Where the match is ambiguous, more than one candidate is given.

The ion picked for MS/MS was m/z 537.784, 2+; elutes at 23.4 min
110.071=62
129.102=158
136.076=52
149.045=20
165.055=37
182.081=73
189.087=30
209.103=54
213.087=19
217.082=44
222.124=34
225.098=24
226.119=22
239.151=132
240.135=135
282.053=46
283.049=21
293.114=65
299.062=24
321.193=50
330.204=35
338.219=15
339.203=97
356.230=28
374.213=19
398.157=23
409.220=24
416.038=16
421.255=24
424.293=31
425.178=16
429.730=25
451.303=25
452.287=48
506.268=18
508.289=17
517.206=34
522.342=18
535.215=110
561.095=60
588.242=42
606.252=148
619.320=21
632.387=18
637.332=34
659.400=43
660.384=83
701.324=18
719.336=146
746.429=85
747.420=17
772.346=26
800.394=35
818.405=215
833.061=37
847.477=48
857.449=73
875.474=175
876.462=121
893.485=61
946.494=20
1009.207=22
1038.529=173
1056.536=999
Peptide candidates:
- QKVIAHSEY (99%)
Modified residues: none; Chemical formula: C48H75N13O15; Monoisotopic mass: 1073.5506 Da; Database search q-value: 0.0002; Source protein: 5-formyltetrahydrofolate cyclo-ligase (MTHFS, P49914); Position in protein: 38-46; Species: Homo sapiens; Measured neutral mass: 1073.553 Da
Peak labels:
y1	182.08
y3	398.16
y4	535.22
y5	606.25
y6	719.34
y7	818.41
y8	946.49
b3	356.23
b8	893.49
y2-H2O	293.11
y4-H2O	517.21
y5-H2O	588.24
y6-H2O	701.32
y7-H2O	800.39
b2-H2O	239.15
b2-NH3	240.14
b3-H2O	338.22
b4-H2O	451.30
b4-NH3	452.29
b5-H2O	522.34
b6-H2O	659.40
b6-NH3	660.38
b6-H2O++	330.20
b7-H2O	746.43
b7-NH3	747.42
b7-NH3++	374.21
b8-H2O	875.47
b8-NH3	876.46
internal SE-CO	189.09
internal AH	209.10
internal SE	217.08
internal HS	225.10
internal IAHS	409.22
internal VIAH	421.26
internal AHSE	425.18
imm(H)	110.07
imm(Y)	136.08

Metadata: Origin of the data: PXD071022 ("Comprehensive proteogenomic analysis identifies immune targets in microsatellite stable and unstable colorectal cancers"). Sample source (organism): Homo sapiens. Sample conditions: material: primary tumor tissue (colon); clinical group: colorectal adenocarcinoma; extract: HLA class I peptides (W6/32 immunoprecipitation). Digestion protocol: none (no protease). Data acquired on Orbitrap Ascend.